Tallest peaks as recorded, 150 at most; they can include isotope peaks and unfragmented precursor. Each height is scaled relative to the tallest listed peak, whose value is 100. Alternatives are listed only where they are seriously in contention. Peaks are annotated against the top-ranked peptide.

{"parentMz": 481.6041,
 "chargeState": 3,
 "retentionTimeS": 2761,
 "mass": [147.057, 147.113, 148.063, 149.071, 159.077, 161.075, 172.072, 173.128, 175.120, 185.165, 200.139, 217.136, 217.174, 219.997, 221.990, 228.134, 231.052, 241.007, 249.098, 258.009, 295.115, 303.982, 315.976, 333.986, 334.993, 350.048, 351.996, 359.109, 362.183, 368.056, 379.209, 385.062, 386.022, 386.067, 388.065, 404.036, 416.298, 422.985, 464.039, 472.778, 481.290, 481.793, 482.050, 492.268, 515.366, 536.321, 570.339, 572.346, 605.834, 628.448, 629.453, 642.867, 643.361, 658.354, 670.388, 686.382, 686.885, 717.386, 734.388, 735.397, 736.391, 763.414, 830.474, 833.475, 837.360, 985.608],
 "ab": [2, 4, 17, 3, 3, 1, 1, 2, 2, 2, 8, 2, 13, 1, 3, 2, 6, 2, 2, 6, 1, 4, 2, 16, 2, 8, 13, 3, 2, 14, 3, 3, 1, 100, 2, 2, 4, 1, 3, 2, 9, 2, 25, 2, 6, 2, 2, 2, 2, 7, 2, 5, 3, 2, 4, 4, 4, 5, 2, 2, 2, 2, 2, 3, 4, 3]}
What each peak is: 147.113 y1 +K, 416.298 y3 +IR, 515.366 y4 +V, 628.448 y5 +L, 985.608 y8 +DEI, 642.867 y11^2 +GNQ, 686.382 y12^2 +S, 159.077 b2 +AS, 200.139 y3-NH3^2, 629.453 y5 13C, 686.885 y12^2 13C
Peptide candidates:
1) ASGNQDEILVIRK - 90%
Molecular formula: C61H107N19O21; Theoretical neutral mass: 1441.7889 Da; Mass error: +1.1 ppm; Cleavages seen: 7 of 12; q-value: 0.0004; Source protein: Dynamin-1 (DNM1, Q08DF4); Location: 511-523; Protein's organism: Bos taurus; Precursor neutral mass: 1441.790 Da; Residues whose order the peaks leave open: G3-Q5, D6-I8, I11-R12

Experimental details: Sample source (organism): Bos taurus. Sample details: material: hypothalamic arcuate nucleus. The digest was prepared with trypsin. Instrument: Q Exactive HF, HCD.